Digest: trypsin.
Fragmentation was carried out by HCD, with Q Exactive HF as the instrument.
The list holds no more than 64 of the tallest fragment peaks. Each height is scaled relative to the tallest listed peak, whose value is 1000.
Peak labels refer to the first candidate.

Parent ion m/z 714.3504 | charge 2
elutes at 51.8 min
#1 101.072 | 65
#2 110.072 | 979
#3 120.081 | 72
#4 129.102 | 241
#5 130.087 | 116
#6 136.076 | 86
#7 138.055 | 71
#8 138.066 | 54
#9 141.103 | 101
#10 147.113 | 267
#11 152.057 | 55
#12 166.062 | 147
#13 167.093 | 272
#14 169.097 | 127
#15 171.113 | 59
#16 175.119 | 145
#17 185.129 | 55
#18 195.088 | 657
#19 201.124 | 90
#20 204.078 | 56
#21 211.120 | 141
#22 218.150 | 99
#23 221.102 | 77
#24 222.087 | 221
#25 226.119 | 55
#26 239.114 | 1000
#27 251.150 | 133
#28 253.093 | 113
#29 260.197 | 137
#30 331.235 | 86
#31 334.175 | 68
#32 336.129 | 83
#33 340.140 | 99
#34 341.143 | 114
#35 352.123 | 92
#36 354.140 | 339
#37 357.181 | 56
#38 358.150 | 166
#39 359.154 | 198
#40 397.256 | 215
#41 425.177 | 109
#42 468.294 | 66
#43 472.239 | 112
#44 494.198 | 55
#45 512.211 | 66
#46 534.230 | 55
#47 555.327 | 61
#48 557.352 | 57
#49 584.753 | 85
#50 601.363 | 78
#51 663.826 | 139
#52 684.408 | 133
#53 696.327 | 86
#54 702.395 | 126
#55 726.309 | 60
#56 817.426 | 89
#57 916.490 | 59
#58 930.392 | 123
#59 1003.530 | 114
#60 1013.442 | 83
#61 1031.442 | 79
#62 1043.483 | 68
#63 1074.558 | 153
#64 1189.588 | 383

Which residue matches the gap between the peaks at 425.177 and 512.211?
With a residue mass of 87.032, serine (S) matches the gap of 87.034.

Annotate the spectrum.
147.113 [y1 +K]; 260.197 [y2 +L]; 397.256 [y3 +H]; 468.294 [y4 +A]; 555.327 [y5 +S]; 702.395 [y6 +F]; 817.426 [y7 +D]; 916.490 [y8 +V]; 1003.530 [y9 +S]; 1074.558 [y10 +A]; 1189.588 [y11 +D]; 663.826 [y12++ +H]; 239.114 [b2 +TH]; 354.140 [b3 +D]; 425.177 [b4 +A]; 512.211 [b5 +S]; 726.309 [b7 +VD]; 1031.442 [b10 +FSA]; 584.753 [b11++ +H]; 129.102 [y1-H2O]; 130.087 [y1-NH3]; 221.102 [b2-H2O]; 336.129 [b3-H2O]; 494.198 [b5-H2O]; 1013.442 [b10-H2O]; 211.120 [a2]; 251.150 [internal HL]; 253.093 [internal HD]; 110.072 [immonium H]; 120.081 [immonium F]

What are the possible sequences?
THDASVDFSAHLK (confidence 99%)

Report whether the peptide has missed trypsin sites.
No, none.

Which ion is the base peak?
m/z 239.114 corresponds to b2, i.e. the first 2 residues (TH), charge 1+.

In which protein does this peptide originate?
Nucleoside hydrolase (Y43F8C.13, Q9XWN7, Caenorhabditis elegans), residues 211 to 223.

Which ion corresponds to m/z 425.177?
m/z 425.177 = b4; the first 4 residues (THDA), charge 1+.